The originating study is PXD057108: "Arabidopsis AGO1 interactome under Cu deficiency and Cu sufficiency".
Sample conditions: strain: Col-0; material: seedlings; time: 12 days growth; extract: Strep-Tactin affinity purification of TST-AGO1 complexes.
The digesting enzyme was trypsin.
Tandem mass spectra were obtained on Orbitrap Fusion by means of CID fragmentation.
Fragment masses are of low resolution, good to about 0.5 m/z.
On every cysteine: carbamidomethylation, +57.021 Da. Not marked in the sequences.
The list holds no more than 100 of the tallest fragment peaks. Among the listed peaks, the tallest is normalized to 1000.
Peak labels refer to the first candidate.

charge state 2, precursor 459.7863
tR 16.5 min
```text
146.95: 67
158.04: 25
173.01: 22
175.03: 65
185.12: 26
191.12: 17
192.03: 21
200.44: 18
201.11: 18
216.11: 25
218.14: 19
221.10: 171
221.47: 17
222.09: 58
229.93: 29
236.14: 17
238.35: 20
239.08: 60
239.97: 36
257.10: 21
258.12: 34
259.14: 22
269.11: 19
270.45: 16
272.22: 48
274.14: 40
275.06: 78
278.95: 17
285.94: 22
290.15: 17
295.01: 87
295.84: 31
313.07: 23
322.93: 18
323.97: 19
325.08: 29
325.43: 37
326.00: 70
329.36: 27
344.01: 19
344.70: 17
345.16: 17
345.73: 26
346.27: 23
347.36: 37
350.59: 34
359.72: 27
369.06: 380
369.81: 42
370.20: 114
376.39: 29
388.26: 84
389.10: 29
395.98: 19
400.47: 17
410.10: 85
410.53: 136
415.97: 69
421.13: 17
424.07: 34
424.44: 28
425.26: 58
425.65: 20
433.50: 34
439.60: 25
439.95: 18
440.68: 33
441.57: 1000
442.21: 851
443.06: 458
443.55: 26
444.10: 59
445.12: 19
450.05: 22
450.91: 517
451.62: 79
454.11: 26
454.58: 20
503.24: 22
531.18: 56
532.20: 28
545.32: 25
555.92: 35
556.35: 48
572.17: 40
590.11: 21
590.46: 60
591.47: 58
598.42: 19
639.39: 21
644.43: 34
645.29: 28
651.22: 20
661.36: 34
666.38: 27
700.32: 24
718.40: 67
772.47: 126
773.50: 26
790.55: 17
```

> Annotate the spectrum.
m/z 146.95: y1
m/z 275.06: y2
m/z 388.26: y3
m/z 718.40: y6
m/z 410.53: y7^2+
m/z 531.18: b5
m/z 644.43: b6
m/z 772.47: b7
m/z 173.01: a2
m/z 450.91: p-H2O^2+
m/z 389.10: y3 iso1
m/z 773.50: b7 iso1

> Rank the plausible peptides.
1) VTKSDLKK	near certain

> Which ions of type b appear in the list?
b5, b6 and b7.

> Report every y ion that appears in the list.
y1, y2, y3, y6 and y7.